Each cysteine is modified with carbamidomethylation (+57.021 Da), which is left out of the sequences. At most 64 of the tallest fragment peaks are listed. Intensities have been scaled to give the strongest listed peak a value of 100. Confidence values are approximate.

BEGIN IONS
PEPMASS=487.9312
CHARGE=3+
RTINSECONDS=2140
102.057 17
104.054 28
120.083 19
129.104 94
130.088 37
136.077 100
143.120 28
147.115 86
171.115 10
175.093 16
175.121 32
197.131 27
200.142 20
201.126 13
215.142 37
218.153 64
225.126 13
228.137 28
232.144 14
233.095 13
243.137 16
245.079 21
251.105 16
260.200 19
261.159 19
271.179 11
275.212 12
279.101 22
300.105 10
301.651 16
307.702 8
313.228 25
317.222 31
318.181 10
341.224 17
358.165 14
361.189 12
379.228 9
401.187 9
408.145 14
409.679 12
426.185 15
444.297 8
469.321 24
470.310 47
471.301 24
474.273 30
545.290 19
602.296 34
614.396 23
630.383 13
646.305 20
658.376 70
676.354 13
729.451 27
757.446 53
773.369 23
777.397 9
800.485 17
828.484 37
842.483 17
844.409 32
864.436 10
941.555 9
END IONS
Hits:
- YDELVNNPEIKK: very strong
Modified residues: none | Monoisotopic mass: 1460.7511 Da | Precursor error: +14.1 ppm | Matched intensity: 32% | Cleavages seen: 7 of 11 | Observed mass: 1460.772 Da
Labelled peaks: y1 at 147.115 | y2 at 275.212 | y5 at 614.396 | y5 2+ at 307.702 | y7 at 842.483 | y8 at 941.555 | b2 at 279.101 | b3 at 408.145 | y1-H2O at 129.104 | y1-NH3 at 130.088 | b5-H2O at 602.296 | a2 at 251.105 | internal-DEL at 358.165 | Imm-E at 102.057 | Imm-Y at 136.077
Probably mixed in: RFPGSIVAK [z=2] - y2 at 218.153 | y3 at 317.222 | b5 at 545.290 | b6 at 658.376 | b7 at 757.446 | b8 at 828.484

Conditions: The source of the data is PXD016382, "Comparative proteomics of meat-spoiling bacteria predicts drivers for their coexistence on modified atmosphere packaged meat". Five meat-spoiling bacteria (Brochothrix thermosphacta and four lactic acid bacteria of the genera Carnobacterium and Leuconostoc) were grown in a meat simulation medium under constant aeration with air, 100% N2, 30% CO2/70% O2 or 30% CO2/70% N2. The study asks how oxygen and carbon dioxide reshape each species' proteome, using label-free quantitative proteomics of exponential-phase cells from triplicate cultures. Recorded for this sample: material: bacterial cells; medium: meat simulation medium; time: exponential growth phase. Proteolysis: trypsin. The peptide ions were fragmented by HCD; the mass spectrometer was Q Exactive HF-X.